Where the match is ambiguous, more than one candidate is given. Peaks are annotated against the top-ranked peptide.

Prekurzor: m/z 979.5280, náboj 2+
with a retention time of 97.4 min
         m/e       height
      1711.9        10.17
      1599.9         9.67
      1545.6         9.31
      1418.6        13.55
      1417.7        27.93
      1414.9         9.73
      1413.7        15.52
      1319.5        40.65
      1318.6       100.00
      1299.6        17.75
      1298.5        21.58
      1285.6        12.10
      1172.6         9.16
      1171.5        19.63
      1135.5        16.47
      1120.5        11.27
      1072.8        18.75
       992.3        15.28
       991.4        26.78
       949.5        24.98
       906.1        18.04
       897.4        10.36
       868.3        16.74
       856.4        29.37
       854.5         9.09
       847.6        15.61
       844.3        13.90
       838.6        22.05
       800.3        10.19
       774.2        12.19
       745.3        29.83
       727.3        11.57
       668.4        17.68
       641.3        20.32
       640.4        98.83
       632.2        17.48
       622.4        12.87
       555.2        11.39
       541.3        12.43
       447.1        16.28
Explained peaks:
- y9+, 991.4
- y10+, 1120.5
- y12+, 1318.6
- y13+, 1417.7
- y14+, 1545.6
- b5+, 541.3
- b6+, 640.4
- b8+, 838.6
- b11+, 1135.5
- b12+, 1298.5
- b13+, 1413.7
- b16+, 1711.9
- b16++, 856.4
- b17++, 906.1
- b6-H2O+, 622.4
- b9-H2O+, 949.5
- b6+ isotope, 641.3
- y9+ isotope, 992.3
- b12+ isotope, 1299.6
- y12+ isotope, 1319.5
- b13+ isotope, 1414.9
- y13+ isotope, 1418.6
Candidate: LSVLKVPTEPAYDGQIVE [0.99]
Elemental formula: C89H144N20O29 | Theoretical neutral mass: 1957.0408 Da | Precursor error: +0.3 ppm | Bonds covered: 10 of 17 | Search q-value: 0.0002 | Neutral mass: 1957.041 Da | Order not fixed by the main ion series: L1-L4, P7-T8, P10-A11, G14-I16

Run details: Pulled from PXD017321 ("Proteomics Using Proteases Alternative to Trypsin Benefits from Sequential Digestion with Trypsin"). The sample comes from Schizosaccharomyces pombe OY26. Acquisition details: instrument LTQ Orbitrap Elite, fragmentation CID. Fragment tolerance: 0.5 m/z.